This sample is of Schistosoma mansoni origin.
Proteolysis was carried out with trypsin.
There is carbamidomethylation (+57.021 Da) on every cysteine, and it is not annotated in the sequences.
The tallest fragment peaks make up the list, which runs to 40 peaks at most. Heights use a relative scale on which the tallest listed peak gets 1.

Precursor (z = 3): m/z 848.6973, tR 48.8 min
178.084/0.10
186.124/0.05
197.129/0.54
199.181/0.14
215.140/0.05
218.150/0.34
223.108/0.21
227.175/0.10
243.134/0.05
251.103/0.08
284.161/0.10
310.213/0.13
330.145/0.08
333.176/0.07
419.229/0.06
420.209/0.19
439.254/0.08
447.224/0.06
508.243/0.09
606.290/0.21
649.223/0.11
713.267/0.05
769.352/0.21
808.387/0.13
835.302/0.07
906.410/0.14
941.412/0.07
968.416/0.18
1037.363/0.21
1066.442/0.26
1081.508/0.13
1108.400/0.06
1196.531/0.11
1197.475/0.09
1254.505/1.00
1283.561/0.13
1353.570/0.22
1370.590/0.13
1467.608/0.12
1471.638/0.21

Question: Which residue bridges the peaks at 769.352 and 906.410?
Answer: The observed gap, 137.058, agrees with the residue mass of histidine (H), 137.059.

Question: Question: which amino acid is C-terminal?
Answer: K, that is, lysine.

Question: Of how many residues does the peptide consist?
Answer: Number of residues: 21.

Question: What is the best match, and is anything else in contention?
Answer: YSPVIECNNNVGMCHYWSDAK (prob. 99%)

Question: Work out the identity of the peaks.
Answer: 218.15 (y2+), 333.18 (y3+), 420.21 (y4+), 606.29 (y5+), 769.35 (y6+), 906.41 (y7+), 1066.44 (y8+), 1197.48 (y9+), 1254.51 (y10+), 1353.57 (y11+), 1467.61 (y12+), 251.10 (b2+), 447.22 (b4+), 330.15 (b3-H2O+), 223.11 (a2+), 419.23 (a4+), 197.13 (internal PV), 215.14 (internal IE-CO), 243.13 (internal IE), 284.16 (internal SPV), 310.21 (internal PVI), 439.25 (internal PVIE)

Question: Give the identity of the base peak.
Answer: m/z: 1254.505 | Ion: y10+ | Description: the last 10 residues (GMCHYWSDAK), charge 1+